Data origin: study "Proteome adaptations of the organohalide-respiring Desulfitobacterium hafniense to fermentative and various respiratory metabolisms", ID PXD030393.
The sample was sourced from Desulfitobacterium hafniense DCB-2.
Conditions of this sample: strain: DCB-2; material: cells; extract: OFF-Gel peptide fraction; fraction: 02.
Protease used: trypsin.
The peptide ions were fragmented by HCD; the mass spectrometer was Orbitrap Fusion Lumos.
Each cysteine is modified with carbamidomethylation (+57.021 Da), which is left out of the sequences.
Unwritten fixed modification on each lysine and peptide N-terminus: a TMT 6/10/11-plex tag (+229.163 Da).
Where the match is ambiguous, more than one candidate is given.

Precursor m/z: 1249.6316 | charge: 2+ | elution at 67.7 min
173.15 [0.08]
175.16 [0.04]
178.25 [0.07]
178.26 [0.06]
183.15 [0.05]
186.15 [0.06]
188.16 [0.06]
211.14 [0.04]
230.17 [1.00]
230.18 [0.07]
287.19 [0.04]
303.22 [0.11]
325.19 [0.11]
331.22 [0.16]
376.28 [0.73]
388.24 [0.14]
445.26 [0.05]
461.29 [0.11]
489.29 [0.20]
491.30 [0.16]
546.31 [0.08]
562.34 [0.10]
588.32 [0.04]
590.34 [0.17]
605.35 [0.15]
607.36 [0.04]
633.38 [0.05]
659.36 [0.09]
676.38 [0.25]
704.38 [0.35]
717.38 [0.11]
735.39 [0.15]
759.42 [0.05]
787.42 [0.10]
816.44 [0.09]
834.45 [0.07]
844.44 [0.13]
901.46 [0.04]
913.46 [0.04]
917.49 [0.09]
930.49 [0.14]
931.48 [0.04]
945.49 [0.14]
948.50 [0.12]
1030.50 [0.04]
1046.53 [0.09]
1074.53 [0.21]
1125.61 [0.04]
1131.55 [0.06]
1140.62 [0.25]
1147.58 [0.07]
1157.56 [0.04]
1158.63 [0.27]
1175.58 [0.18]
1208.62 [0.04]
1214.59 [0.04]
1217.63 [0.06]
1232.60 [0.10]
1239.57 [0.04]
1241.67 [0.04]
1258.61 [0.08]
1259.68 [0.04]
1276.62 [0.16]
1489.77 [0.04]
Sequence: unidentified